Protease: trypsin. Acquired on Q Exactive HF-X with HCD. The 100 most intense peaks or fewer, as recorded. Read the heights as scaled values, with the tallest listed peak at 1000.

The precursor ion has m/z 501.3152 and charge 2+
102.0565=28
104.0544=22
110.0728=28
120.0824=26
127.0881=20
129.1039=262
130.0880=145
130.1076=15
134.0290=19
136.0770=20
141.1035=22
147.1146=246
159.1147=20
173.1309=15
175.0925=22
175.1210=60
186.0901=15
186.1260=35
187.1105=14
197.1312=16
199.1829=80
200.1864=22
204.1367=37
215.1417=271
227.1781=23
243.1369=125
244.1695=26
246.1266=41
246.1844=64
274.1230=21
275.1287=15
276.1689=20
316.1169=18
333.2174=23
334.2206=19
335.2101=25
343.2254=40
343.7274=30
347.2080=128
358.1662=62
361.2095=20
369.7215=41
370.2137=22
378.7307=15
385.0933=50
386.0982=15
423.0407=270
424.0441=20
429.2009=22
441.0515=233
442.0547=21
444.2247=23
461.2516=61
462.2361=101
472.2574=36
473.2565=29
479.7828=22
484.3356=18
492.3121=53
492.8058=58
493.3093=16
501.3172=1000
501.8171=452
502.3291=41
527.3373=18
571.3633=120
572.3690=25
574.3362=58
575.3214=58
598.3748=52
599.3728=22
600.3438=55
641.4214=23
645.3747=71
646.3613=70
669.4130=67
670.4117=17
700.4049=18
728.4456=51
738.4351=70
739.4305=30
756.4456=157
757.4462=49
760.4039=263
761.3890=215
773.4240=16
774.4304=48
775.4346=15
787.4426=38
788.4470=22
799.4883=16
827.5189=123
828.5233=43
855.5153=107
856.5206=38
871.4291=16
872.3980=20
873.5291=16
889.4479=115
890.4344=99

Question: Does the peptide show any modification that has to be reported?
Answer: No, none.

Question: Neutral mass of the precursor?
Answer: Neutral mass: 1000.616 Da; formula: (m/z − 1.00728) × 2.

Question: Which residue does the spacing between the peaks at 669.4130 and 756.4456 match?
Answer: The observed gap, 87.0326, agrees with the residue mass of serine (S), 87.0320.

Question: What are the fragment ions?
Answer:
ion	m/z
y1 +K	147.1146
y2 +V	246.1844
y3 +S	333.2174
b4	484.3356
b5 +N	598.3748
b6 +A	669.4130
b6^2+	335.2101
b7 +S	756.4456
b7^2+	378.7307
b8 +V	855.5153
y1-18	129.1039
y1-17	130.0880
b7-18	738.4351
b7-18^2+	369.7215
b7-17^2+	370.2137
a6	641.4214
a7	728.4456
a8	827.5189
precursor-18^2+	492.3121
precursor-17^2+	492.8058
precursor^2+	501.3172
y1-18 iso1	130.1076
precursor-17^2+ iso1	493.3093
precursor^2+ iso1	501.8171
b5 iso1	599.3728
b6 iso1	670.4117
b7 iso1	757.4462
a8 iso1	828.5233
b8 iso1	856.5206

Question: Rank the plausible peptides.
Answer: RLTLNASVK
Certainty: 99%
Probably mixed in: IEDALNATR [z=2] - y1 175.1210, b2 243.1369, y2 276.1689, y3 347.2080, b3 358.1662, b4 429.2009, y4 461.2516, y5 574.3362, y6 645.3747, y7 760.4039, y8 889.4479